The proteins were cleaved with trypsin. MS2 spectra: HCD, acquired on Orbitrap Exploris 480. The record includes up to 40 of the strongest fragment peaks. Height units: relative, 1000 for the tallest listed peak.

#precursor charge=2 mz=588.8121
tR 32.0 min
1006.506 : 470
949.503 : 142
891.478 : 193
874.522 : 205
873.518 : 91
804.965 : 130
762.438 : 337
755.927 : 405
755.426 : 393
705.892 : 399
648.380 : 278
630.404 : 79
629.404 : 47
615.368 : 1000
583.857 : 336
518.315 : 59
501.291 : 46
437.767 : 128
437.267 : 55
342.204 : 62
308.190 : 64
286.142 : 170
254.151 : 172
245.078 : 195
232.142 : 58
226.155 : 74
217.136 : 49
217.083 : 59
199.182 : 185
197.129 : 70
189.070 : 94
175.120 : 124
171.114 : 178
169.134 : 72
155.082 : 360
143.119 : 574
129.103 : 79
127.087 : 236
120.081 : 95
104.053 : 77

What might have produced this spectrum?
GIDEFPVMLR
Estimated confidence: confident, 99%

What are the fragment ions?
- immonium M, 104.05
- immonium F, 120.08
- a2, 143.12
- PV-CO internal, 169.13
- b2, 171.11
- y1, 175.12
- PV internal, 197.13
- DE-CO internal, 217.08
- DE internal, 245.08
- b3, 286.14
- y5++, 308.19
- y4-NH3, 501.29
- y4, 518.32
- y5, 615.37
- y6, 762.44
- y7, 891.48
- y8, 1006.51

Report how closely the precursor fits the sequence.
theoretical_mz=588.8077; error=+7.4 ppm.

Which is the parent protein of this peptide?
L-serine deaminase (DEACI_0847, A0A8S0WQN3), residues 135 to 144.

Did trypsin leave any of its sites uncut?
Missed sites: 0.

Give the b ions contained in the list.
b2 and b3.